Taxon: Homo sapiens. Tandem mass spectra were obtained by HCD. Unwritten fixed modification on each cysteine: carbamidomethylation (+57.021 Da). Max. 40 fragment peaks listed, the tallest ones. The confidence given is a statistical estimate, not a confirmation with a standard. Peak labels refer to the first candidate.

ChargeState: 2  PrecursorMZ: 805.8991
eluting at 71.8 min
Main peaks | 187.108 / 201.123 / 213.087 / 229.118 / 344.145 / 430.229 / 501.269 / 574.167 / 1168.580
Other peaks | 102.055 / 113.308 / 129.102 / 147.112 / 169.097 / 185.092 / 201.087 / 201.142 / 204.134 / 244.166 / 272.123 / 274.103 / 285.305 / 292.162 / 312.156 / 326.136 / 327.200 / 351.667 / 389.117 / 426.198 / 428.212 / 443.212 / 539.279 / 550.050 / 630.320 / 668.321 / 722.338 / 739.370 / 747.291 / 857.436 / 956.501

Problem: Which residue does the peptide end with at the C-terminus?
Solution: Lysine, K.

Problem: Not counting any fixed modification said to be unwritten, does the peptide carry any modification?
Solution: The answer is no.

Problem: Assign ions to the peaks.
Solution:
m/z 147.112: y(1)
m/z 204.134: y(2)
m/z 430.229: y(4)
m/z 501.269: y(5)
m/z 857.436: y(8)
m/z 956.501: y(9)
m/z 1168.580: y(11)
m/z 229.118: b(2)
m/z 344.145: b(3)
m/z 443.212: b(4)
m/z 129.102: y(1)-H2O
m/z 187.108: y(2)-NH3
m/z 326.136: b(3)-H2O
m/z 201.123: a(2)
m/z 169.097: internal AP
m/z 185.092: internal PD-CO
m/z 201.087: internal EA
m/z 213.087: internal PD
m/z 312.156: internal DVP
m/z 327.200: internal VNL
m/z 426.198: internal PDVN
m/z 428.212: internal NLEA
m/z 539.279: internal PDVNL
m/z 668.321: internal PDVNLE
m/z 102.055: imm E

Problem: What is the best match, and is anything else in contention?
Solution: DIDVPDVNLEAPEGK (near certain, 99%)